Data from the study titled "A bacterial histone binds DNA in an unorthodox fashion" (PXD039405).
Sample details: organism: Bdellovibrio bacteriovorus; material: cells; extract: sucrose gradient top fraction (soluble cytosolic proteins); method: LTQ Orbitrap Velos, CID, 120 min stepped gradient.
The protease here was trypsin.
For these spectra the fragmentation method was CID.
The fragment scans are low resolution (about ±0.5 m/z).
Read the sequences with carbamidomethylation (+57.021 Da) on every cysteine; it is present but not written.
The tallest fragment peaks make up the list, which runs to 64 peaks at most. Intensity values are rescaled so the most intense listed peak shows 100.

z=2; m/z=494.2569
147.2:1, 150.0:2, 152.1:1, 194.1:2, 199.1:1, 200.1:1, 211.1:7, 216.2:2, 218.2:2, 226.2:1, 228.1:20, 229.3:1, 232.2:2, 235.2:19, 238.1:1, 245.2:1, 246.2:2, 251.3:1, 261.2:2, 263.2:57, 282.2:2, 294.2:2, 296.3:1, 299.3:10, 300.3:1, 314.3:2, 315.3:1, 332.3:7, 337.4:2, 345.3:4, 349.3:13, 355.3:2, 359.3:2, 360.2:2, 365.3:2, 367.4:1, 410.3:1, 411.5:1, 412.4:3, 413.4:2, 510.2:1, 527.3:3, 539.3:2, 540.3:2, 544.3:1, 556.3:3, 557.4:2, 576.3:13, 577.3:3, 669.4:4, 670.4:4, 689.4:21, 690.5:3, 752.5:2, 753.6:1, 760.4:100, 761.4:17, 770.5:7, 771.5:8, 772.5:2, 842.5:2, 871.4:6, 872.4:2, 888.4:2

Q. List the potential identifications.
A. VQALDEANK
Confidence: confident, 98%

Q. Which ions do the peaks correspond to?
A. b2-NH3 = 211.1; b2 = 228.1; b3-NH3 = 282.2; b3 = 299.3; y3 = 332.3; y6++ = 345.3; b4 = 412.4; b5 = 527.3; y5 = 576.3; y5 iso1 = 577.3; y6 = 689.4; y6 iso1 = 690.5; y7 = 760.4; y7 iso1 = 761.4; y8-NH3 = 871.4; y8-NH3 iso1 = 872.4; y8 = 888.4

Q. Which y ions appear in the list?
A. y3, y5, y6, y7 and y8.

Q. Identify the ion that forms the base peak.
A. The peak at m/z 760.4 is the ion y7, which here means the last 7 residues (ALDEANK), charge 1+.